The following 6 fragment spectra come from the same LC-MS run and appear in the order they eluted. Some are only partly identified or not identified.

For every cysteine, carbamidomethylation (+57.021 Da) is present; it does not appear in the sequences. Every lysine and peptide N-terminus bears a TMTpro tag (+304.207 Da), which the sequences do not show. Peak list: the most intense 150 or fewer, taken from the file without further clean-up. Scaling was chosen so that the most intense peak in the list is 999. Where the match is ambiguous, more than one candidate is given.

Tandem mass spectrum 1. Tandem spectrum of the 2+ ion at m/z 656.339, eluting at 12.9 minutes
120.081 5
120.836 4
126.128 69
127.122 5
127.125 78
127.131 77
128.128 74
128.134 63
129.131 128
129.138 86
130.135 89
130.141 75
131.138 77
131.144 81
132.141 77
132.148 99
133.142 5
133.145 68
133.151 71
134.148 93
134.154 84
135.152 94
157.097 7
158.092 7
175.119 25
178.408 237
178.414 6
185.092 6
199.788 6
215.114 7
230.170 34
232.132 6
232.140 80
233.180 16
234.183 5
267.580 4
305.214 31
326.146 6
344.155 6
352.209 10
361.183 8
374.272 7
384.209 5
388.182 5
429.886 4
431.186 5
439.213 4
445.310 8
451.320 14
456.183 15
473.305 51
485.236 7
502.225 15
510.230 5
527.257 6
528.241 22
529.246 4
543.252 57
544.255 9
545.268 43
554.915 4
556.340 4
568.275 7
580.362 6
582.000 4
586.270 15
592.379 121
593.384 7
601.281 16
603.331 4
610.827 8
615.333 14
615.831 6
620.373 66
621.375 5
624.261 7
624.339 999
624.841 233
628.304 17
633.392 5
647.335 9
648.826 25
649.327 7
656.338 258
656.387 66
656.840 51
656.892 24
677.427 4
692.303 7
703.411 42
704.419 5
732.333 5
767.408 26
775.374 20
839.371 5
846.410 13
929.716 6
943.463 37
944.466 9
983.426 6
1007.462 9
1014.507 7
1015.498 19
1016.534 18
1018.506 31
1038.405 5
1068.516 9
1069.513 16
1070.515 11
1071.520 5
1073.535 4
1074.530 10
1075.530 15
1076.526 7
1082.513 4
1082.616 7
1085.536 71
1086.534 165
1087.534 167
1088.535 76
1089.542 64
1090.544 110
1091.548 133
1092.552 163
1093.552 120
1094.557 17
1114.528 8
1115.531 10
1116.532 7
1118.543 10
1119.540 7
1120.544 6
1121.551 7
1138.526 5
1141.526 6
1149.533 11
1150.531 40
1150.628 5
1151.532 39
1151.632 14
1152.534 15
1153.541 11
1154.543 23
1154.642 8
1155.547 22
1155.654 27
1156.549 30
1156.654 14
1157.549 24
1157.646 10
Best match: PAFM(ox)PSEGR
Conf.: moderate
Identified fragments: 624.34 = precursor-64^2; 656.34 = precursor^2; 624.84 = precursor-64^2 13C; 129.13 = tag reporter; 592.38 = a(3); 132.15 = tag reporter; 135.15 = tag reporter; 134.15 = tag reporter; 130.14 = tag reporter; 129.14 = tag reporter; 134.15 = tag reporter; 131.14 = tag reporter; 232.14 = y(2); 127.13 = tag reporter; 131.14 = tag reporter; 127.13 = tag reporter; 132.14 = tag reporter; 130.14 = tag reporter; 128.13 = tag reporter; 133.15 = tag reporter; 126.13 = tag reporter; 133.15 = tag reporter; 620.37 = b(3); 128.13 = tag reporter; 656.84 = precursor^2 13C; 473.31 = b(2); 545.27 = y(5); 703.41 = b(4)-64; 305.21 = cleaved tag; 767.41 = b(4); 175.12 = y(1); 528.24 = y(5)-17; 775.37 = y(7)-64; 1016.53 = b(7)-64; 628.30 = y(6)-64; 846.41 = y(8)-64; 647.34 = precursor-18^2; 445.31 = a(2); 361.18 = y(3); 593.38 = a(3) 13C; 215.11 = y(2)-17; 158.09 = y(1)-17; 692.30 = y(6); 374.27 = a(1); 344.16 = y(3)-17; 527.26 = y(5)-18; 704.42 = b(4)-64 13C; 133.14 = tag reporter; 127.12 = tag reporter; 839.37 = y(7); 120.08 = Imm-F; 621.38 = b(3) 13C; 431.19 = y(4)-17; 529.25 = y(5)-17 13C

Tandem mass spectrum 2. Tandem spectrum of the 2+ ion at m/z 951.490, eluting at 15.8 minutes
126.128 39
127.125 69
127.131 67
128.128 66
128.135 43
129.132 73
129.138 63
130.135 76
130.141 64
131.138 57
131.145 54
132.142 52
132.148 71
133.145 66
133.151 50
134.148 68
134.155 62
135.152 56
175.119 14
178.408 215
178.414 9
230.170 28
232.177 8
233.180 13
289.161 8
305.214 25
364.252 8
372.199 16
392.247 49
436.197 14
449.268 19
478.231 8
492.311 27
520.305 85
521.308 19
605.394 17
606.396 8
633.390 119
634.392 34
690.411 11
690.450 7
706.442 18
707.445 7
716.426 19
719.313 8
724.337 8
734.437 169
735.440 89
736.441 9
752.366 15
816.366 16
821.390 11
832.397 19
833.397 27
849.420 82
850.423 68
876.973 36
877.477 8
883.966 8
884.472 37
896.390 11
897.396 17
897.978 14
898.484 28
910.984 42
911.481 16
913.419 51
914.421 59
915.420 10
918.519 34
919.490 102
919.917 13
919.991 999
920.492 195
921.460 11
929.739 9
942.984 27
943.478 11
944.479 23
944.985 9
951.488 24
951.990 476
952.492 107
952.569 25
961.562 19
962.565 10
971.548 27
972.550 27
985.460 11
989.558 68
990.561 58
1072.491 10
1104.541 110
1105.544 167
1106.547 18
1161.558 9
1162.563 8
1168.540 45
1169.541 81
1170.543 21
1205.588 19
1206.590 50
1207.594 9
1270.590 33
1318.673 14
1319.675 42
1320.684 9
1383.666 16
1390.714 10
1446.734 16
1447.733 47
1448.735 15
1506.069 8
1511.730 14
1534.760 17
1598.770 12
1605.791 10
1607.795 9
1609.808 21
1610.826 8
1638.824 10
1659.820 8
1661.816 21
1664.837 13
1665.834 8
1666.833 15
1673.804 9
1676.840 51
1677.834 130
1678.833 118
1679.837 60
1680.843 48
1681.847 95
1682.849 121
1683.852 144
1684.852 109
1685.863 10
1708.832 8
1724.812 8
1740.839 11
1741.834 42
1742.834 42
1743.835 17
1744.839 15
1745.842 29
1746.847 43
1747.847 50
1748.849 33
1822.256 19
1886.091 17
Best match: SGALTPSAPPGPEM(ox)NR
Conf.: very high
Identified fragments: 734.44 = b(5); 633.39 = b(4); 1104.54 = y(11)-64; 919.49 = precursor-64^2; 735.44 = b(5) 13C; 520.31 = b(3); 849.42 = y(8)-64; 130.14 = tag reporter; 129.13 = tag reporter; 132.15 = tag reporter; 127.13 = tag reporter; 850.42 = y(8)-64 13C; 989.56 = b(8); 134.15 = tag reporter; 127.13 = tag reporter; 128.13 = tag reporter; 133.15 = tag reporter; 130.14 = tag reporter; 129.14 = tag reporter; 134.16 = tag reporter; 914.42 = y(8) 13C; 990.56 = b(8) 13C; 131.14 = tag reporter; 135.15 = tag reporter; 131.15 = tag reporter; 132.14 = tag reporter; 913.42 = y(8); 133.15 = tag reporter; 392.25 = b(1); 1168.54 = y(11); 128.14 = tag reporter; 126.13 = tag reporter; 918.52 = b(7); 634.39 = b(4) 13C; 971.55 = b(8)-18; 972.55 = b(8)-18 13C; 942.98 = precursor-17^2; 492.31 = a(3); 305.21 = cleaved tag; 951.49 = precursor^2; 961.56 = a(8); 449.27 = b(2); 1205.59 = y(12)-64; 716.43 = b(5)-18; 521.31 = b(3) 13C; 706.44 = a(5); 605.39 = a(4); 372.20 = y(3)-64; 1446.73 = y(15)-64; 816.37 = y(7); 752.37 = y(7)-64; 436.20 = y(3); 175.12 = y(1); 1318.67 = y(13)-64; 943.48 = precursor-17^2 13C; 896.39 = y(8)-17; 962.57 = a(8) 13C; 915.42 = y(8) 13C2; 736.44 = b(5) 13C2; 289.16 = y(2); 606.40 = a(4) 13C; 364.25 = a(1); 719.31 = y(6); 707.45 = a(5) 13C

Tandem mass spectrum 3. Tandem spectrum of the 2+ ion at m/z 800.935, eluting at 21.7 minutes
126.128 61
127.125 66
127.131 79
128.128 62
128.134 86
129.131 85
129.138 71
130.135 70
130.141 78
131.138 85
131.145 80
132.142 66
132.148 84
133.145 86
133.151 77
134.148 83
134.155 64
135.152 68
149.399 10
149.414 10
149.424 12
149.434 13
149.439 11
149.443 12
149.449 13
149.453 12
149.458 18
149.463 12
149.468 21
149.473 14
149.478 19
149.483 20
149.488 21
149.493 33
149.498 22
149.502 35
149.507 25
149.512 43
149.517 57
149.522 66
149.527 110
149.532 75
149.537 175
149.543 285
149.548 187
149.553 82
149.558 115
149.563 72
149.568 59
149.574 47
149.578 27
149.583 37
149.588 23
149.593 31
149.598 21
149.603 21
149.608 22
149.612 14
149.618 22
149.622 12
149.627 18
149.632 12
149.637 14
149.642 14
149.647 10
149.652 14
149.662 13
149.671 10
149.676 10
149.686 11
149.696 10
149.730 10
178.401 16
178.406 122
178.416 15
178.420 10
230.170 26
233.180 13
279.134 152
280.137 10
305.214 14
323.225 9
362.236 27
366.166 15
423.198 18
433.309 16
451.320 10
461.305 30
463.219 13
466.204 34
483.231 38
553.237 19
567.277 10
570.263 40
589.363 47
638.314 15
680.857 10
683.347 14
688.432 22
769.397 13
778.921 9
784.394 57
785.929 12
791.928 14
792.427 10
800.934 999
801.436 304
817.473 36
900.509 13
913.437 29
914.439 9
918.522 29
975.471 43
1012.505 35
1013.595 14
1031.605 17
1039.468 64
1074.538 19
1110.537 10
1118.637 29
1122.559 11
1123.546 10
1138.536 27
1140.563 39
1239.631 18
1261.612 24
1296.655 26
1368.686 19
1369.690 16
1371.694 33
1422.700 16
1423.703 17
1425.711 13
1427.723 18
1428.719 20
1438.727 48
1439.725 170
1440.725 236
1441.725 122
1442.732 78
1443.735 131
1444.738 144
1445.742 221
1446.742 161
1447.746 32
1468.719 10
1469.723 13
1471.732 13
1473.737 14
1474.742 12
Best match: GVQVETISPGD(-h2o)GR
Conf.: very low
Identified fragments: 800.93 = precursor^2; 801.44 = precursor^2 13C; 128.13 = tag reporter; 133.15 = tag reporter; 129.13 = tag reporter; 131.14 = tag reporter; 132.15 = tag reporter; 134.15 = tag reporter; 131.15 = tag reporter; 127.13 = tag reporter; 130.14 = tag reporter; 133.15 = tag reporter; 129.14 = tag reporter; 130.14 = tag reporter; 135.15 = tag reporter; 127.13 = tag reporter; 132.14 = tag reporter; 134.16 = tag reporter; 128.13 = tag reporter; 126.13 = tag reporter; 784.39 = y(8); 589.36 = b(3); 570.26 = y(6); 1140.56 = y(11); 483.23 = y(5); 817.47 = b(5); 1012.51 = y(10); 466.20 = y(5)-17; 461.31 = b(2); 918.52 = b(6); 913.44 = y(9); 1118.64 = b(8); 362.24 = b(1); 688.43 = b(4); 553.24 = y(6)-17; 1239.63 = y(12); 1031.61 = b(7); 433.31 = a(2); 305.21 = cleaved tag; 683.35 = y(7); 1013.60 = b(7)-18; 791.93 = precursor-18^2; 900.51 = b(6)-18; 1122.56 = y(11)-18; 792.43 = precursor-18^2 13C; 1123.55 = y(11)-17; 914.44 = y(9) 13C

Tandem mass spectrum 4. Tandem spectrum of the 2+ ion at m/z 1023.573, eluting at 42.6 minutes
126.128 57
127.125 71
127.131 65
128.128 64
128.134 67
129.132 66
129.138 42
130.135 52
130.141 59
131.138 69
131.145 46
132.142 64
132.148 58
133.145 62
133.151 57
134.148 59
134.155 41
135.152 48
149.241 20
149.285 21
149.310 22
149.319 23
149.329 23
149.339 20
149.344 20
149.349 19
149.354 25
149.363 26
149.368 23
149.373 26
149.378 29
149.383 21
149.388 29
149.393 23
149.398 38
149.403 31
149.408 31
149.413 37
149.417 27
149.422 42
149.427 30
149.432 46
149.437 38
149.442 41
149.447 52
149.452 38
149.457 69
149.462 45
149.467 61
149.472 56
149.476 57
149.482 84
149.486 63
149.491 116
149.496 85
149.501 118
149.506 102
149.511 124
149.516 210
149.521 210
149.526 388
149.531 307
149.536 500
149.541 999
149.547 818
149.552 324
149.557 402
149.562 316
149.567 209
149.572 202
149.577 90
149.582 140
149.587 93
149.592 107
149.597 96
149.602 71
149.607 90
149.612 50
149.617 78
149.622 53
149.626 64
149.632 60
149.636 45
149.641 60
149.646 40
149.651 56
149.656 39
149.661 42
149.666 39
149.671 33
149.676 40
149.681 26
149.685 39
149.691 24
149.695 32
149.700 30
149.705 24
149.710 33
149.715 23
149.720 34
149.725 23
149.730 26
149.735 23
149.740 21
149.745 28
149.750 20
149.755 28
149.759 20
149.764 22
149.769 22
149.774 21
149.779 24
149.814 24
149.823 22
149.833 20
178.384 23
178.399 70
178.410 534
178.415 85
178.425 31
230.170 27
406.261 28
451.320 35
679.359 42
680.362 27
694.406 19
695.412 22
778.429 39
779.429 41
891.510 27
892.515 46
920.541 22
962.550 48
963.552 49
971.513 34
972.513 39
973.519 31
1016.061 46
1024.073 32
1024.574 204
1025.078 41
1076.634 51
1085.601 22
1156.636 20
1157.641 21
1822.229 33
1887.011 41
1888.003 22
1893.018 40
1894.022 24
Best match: TTGDVIAINYNEK
Conf.: low
Identified fragments: 127.13 = tag reporter; 131.14 = tag reporter; 128.13 = tag reporter; 129.13 = tag reporter; 127.13 = tag reporter; 128.13 = tag reporter; 132.14 = tag reporter; 133.15 = tag reporter; 134.15 = tag reporter; 130.14 = tag reporter; 132.15 = tag reporter; 133.15 = tag reporter; 126.13 = tag reporter; 130.14 = tag reporter; 963.55 = b(7) 13C; 135.15 = tag reporter; 962.55 = b(7); 131.15 = tag reporter; 129.14 = tag reporter; 679.36 = b(4); 134.16 = tag reporter; 778.43 = b(5); 972.51 = y(5) 13C; 451.32 = y(1); 971.51 = y(5); 973.52 = y(5) 13C2; 406.26 = b(1); 891.51 = b(6); 680.36 = b(4) 13C; 694.41 = y(3)

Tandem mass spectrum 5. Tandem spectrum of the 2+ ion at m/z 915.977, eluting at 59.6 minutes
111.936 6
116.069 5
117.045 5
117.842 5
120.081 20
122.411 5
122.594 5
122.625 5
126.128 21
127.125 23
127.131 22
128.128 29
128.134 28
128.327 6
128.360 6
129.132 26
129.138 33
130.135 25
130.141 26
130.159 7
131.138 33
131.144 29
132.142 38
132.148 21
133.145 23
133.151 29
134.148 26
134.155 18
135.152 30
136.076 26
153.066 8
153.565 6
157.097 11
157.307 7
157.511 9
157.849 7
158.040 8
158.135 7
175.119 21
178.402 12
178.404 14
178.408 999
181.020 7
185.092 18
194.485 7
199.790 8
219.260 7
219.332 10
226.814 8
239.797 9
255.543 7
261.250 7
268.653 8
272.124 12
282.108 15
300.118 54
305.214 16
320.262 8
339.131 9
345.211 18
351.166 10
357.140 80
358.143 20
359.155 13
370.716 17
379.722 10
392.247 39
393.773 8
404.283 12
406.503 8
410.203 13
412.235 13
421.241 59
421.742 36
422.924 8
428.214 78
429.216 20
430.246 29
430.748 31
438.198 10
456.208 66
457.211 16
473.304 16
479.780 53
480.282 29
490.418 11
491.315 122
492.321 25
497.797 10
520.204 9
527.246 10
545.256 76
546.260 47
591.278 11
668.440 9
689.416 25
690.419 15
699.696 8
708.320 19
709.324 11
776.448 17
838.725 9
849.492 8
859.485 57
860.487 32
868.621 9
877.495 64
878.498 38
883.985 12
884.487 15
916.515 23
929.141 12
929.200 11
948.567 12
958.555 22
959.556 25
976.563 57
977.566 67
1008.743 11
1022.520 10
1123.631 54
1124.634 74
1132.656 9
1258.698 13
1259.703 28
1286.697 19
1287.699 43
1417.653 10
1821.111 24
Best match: SVPTSTVFYPSDGVA
Conf.: very high
Identified fragments: 491.32 = b(2); 357.14 = internal-PSDG; 545.26 = y(6); 1124.63 = b(8) 13C; 977.57 = b(7) 13C; 456.21 = internal-PSDGV; 877.50 = b(6); 859.49 = b(6)-18; 976.56 = b(7); 300.12 = internal-PSD; 1123.63 = b(8); 546.26 = y(6) 13C; 392.25 = b(1); 878.50 = b(6) 13C; 132.14 = tag reporter; 131.14 = tag reporter; 129.14 = tag reporter; 860.49 = b(6)-18 13C; 135.15 = tag reporter; 131.14 = tag reporter; 133.15 = tag reporter; 128.13 = tag reporter; 128.13 = tag reporter; 130.14 = tag reporter; 134.15 = tag reporter; 129.13 = tag reporter; 136.08 = Imm-Y; 130.14 = tag reporter; 959.56 = b(7)-18 13C; 689.42 = b(4); 492.32 = b(2) 13C; 127.13 = tag reporter; 133.15 = tag reporter; 127.13 = tag reporter; 958.56 = b(7)-18; 132.15 = tag reporter; 126.13 = tag reporter; 120.08 = Imm-F; 358.14 = internal-PSDG 13C; 1286.70 = b(9); 708.32 = y(7); 134.16 = tag reporter; 776.45 = b(5); 473.30 = b(2)-18; 457.21 = internal-PSDGV 13C; 305.21 = cleaved tag; 282.11 = internal-PSD-18; 690.42 = b(4) 13C; 1258.70 = a(9); 359.16 = internal-SDGV; 948.57 = a(7); 272.12 = internal-DGV; 709.32 = y(7) 13C; 527.25 = y(6)-18

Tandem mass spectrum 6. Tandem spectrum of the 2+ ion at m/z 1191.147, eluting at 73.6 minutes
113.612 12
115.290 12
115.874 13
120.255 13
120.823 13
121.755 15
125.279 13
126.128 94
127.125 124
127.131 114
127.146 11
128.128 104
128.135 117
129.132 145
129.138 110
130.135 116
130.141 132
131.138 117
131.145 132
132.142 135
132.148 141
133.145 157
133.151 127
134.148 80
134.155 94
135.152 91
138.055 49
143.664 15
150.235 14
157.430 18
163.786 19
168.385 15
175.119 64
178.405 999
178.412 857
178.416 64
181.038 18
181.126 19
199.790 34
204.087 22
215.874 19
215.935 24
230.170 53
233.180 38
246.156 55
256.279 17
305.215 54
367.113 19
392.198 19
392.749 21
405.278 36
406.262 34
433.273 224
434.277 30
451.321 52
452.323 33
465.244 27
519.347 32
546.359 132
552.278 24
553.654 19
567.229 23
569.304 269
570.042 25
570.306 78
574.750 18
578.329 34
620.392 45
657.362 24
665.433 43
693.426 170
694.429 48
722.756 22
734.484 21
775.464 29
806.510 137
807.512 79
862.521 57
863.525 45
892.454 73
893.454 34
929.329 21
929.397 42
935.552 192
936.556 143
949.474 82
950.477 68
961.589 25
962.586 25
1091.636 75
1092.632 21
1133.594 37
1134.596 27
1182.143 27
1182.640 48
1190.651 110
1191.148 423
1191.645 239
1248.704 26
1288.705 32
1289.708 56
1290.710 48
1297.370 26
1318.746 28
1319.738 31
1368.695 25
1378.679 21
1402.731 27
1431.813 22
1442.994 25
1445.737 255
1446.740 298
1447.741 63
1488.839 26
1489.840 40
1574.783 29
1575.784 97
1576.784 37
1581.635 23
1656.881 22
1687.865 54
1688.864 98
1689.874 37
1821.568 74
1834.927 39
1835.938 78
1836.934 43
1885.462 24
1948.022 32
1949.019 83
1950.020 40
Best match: QLFLEPSQALGPPEPPEAR via the M+1 peak
Conf.: very high
Identified fragments: 1191.15 = precursor^2 13C; 1446.74 = y(14) 13C; 569.30 = y(5); 1445.74 = y(14); 1191.65 = precursor^2 13C2; 433.27 = b(1); 935.55 = b(5); 693.43 = b(3); 133.15 = tag reporter; 129.13 = tag reporter; 936.56 = b(5) 13C; 132.15 = tag reporter; 806.51 = b(4); 132.14 = tag reporter; 130.14 = tag reporter; 546.36 = b(2); 131.15 = tag reporter; 133.15 = tag reporter; 127.13 = tag reporter; 128.14 = tag reporter; 131.14 = tag reporter; 130.14 = tag reporter; 127.13 = tag reporter; 1190.65 = precursor^2; 129.14 = tag reporter; 128.13 = tag reporter; 1688.86 = y(16) 13C; 1575.78 = y(15) 13C; 134.16 = tag reporter; 126.13 = tag reporter; 135.15 = tag reporter; 1949.02 = y(18) 13C; 949.47 = y(9); 134.15 = tag reporter; 807.51 = b(4) 13C; 1835.94 = y(17) 13C; 570.31 = y(5) 13C; 892.45 = y(8); 950.48 = y(9) 13C; 175.12 = y(1); 1447.74 = y(14) 13C2; 246.16 = y(2); 305.22 = cleaved tag; 1687.87 = y(16); 694.43 = b(3) 13C; 665.43 = a(3); 1836.93 = y(17) 13C2; 1950.02 = y(18) 13C2; 1489.84 = b(11) 13C; 1834.93 = y(17); 1133.59 = y(11); 1689.87 = y(16) 13C2; 1576.78 = y(15) 13C2; 405.28 = a(1); 893.45 = y(8) 13C; 1948.02 = y(18); 434.28 = b(1) 13C; 1574.78 = y(15); 1134.60 = y(11) 13C; 1488.84 = b(11); 552.28 = y(5)-17; 1431.81 = b(10)

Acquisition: The sample was prepared from Homo sapiens. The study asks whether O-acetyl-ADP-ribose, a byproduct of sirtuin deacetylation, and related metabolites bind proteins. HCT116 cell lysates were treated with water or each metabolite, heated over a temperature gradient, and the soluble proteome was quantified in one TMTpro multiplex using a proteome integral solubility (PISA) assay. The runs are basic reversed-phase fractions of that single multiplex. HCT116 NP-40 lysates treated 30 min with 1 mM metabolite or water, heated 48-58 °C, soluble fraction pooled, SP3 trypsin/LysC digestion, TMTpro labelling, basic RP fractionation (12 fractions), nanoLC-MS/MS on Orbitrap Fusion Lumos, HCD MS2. Recorded for this sample: strain: HCT116; material: cell lysate; extract: soluble fraction after 48-58 °C heat gradient; multiplexed treatments: water control, O-acetyl-ADP-ribose, ADP-ribose, nicotinamide, NAD, AMP (1 mM each). The digesting enzyme was trypsin. MS/MS on Orbitrap Fusion Lumos, fragmentation by HCD.